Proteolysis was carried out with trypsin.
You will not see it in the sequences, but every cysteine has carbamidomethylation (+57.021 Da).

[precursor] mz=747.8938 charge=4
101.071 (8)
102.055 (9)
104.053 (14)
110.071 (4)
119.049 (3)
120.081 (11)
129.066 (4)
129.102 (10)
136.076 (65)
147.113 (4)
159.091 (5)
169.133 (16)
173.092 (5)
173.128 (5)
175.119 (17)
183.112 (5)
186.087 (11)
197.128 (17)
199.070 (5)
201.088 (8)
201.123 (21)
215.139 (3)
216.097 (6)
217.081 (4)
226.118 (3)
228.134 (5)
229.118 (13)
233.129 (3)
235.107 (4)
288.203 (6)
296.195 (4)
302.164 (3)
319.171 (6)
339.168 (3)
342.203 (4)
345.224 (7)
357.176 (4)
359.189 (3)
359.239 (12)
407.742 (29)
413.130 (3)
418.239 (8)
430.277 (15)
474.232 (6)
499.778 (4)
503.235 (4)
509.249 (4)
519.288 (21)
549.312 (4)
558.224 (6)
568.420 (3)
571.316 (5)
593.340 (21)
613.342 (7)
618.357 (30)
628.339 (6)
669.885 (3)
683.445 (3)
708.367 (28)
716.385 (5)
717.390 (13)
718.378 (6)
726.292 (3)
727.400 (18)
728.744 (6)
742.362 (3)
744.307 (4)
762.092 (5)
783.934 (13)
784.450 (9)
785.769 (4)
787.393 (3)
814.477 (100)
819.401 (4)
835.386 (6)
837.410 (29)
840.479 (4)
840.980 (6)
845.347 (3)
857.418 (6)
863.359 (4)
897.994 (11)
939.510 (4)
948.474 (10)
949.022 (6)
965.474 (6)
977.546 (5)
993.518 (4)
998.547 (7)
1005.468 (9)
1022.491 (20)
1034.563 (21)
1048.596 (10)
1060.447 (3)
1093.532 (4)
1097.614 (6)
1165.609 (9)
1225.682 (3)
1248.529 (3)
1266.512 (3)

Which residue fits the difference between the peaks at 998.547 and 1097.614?
The residue mass of valine (V) is 99.068, which matches the gap of 99.067.

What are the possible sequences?
  KKVVLDGEEVQIDILDTAGQEDYAAIR (0.99)

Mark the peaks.
175.119 y1 +R, 288.203 y2 +I, 359.239 y3 +A, 430.277 y4 +A, 593.340 y5 +Y, 708.367 y6 +D, 837.410 y7 +E, 965.474 y8 +Q, 1022.491 y9 +G, 1093.532 y10 +A, 129.102 b2²⁺ +KK, 568.420 b5 +VVL, 683.445 b6 +D, 998.547 b9 +GEE, 499.778 b9²⁺, 1097.614 b10 +V, 549.312 b10²⁺, 1225.682 b11 +Q, 613.342 b11²⁺, 669.885 b12²⁺ +I, 727.400 b13²⁺ +D, 783.934 b14²⁺ +I, 840.479 b15²⁺ +L, 897.994 b16²⁺ +D, 819.401 y7-H2O, 474.232 y8-H2O²⁺, 1005.468 y9-NH3, 503.235 y9-NH3²⁺, 939.510 b17-H2O²⁺, 339.168 EVQ-H2O internal, 342.203 IDI internal, 357.176 EVQ internal, 101.071 Q immonium, 102.055 E immonium, 136.076 Y immonium, 840.980 b15²⁺+i
Apparently also in the isolation window: EVMDTWTSQMGYPVVTVSGR/3 at m/z 748.35, with 229.118 b2, 319.171 y3, 418.239 y4, 519.288 y5, 618.357 y6, 814.477 y8, 863.359 b7, 977.546 y9, 1034.563 y10, 1165.609 y11, 1266.512 b11